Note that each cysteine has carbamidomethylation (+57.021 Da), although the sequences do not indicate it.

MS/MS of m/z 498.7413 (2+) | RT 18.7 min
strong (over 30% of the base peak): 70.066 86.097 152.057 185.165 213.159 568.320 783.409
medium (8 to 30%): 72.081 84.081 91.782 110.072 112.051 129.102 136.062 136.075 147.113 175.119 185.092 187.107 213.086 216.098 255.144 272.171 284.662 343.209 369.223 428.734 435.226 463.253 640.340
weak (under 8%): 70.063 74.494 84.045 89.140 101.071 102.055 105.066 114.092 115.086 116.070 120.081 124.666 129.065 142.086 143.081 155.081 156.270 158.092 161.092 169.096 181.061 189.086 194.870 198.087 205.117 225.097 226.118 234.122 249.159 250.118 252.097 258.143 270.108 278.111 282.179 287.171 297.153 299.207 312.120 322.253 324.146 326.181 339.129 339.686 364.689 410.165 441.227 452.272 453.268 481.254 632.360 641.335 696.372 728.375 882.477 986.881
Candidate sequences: {"DPGSAAEPPR": "secure"}
Precursor mass error: +0.8 ppm; Bond coverage: 7 of 9; Protein match: SR-related and CTD-associated factor 4 (Scaf4, Q7TSH6); Residues: 1174-1183; Neutral mass: 995.468 Da
Peak identities: 70.066: imm. P, 84.045: imm. E-H2O, 102.055: imm. E, 158.092: y1-NH3+, 175.119: y1+, 185.092: a2+, 213.086: b2+, 252.097: b3-H2O+, 255.144: y2-NH3+, 270.108: b3+, 272.171: y2+, 339.129: b4-H2O+, 369.223: y3+, 410.165: b5-H2O+, 441.227: y9++, 640.340: y6+

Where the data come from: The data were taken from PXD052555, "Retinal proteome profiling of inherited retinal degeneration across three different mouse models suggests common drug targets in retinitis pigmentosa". The sample was prepared from Mus musculus. The sample: material: retina; genotype: wild type; health: healthy; time: postnatal day 38; setting: dark rearing to postnatal day 28, then cyclic light rearing for 9 days; sex: female. Proteolysis was carried out with trypsin. Acquired on Q Exactive with HCD.